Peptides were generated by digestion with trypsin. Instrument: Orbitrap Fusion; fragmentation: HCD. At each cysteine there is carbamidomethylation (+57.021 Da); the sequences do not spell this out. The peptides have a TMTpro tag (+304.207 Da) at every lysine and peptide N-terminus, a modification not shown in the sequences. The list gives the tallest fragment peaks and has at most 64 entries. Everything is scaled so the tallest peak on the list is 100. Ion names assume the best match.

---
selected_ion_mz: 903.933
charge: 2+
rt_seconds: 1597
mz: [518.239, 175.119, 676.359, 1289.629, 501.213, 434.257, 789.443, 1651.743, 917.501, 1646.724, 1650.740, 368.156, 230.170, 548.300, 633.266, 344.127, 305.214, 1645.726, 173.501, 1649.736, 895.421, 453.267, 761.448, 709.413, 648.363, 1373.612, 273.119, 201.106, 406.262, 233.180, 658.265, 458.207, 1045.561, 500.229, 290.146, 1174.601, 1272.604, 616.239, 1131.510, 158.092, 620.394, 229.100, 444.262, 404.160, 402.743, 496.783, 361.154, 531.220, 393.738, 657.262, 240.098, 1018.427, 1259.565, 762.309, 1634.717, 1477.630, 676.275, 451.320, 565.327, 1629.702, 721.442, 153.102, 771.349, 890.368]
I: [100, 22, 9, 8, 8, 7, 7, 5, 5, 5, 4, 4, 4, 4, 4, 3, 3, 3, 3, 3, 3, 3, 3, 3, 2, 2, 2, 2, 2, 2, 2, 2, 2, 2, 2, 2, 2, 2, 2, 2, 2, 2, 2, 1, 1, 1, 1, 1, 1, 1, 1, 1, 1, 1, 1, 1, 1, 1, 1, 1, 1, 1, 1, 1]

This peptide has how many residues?
A total of 12 residues.

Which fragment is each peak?
158.09: y1-NH3
175.12: y1
201.11: int. PM-CO
229.10: int. PM
273.12: y2-NH3
290.15: y2
305.21: cleaved tag
344.13: int. DPM
404.16: y3-NH3
406.26: a1
434.26: b1
500.23: y4-H2O
501.21: y4-NH3
518.24: y4
548.30: b2
616.24: y5-NH3
633.27: y5
648.36: a3
676.36: b3
761.45: a4
762.31: y6
789.44: b4
890.37: y7
895.42: prec-NH3++
917.50: b5
1018.43: y8
1045.56: b6
1131.51: y9
1174.60: b7
1259.57: y10
1272.60: b8-NH3
1289.63: b8
1373.61: y11

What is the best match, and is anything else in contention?
ENQLQQEDPMDR
How sure: near certain, 99%